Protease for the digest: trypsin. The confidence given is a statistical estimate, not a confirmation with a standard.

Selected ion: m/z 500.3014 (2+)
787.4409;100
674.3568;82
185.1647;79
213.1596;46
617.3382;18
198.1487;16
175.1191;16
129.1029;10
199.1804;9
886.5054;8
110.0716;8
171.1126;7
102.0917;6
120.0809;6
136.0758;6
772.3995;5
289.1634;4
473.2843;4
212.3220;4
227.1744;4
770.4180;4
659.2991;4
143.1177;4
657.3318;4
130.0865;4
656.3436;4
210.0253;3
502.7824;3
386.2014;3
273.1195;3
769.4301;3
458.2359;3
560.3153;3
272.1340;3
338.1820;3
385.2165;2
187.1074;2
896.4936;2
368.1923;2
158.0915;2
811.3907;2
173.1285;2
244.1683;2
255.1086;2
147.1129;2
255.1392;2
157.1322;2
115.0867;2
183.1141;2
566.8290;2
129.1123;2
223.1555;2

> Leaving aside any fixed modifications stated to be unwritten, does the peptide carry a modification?
The answer is no.

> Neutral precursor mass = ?
998.588 Da [(m/z − 1.00728) × 2].

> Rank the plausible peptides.
#1 IVIGGSALNR - confident, 99%

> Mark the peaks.
immonium R 129.1123
internal IG-CO 143.1177
y1-NH3+ 158.0915
internal IG 171.1126
y1+ 175.1191
a2+ 185.1647
b2+ 213.1596
y2-NH3+ 272.1340
internal GGSA 273.1195
y2+ 289.1634
y3-NH3+ 385.2165
internal SALN 386.2014
y4+ 473.2843
y5+ 560.3153
y6+ 617.3382
y7-H2O+ 656.3436
y7-NH3+ 657.3318
y7+ 674.3568
y8-H2O+ 769.4301
y8-NH3+ 770.4180
y8+ 787.4409
y9+ 886.5054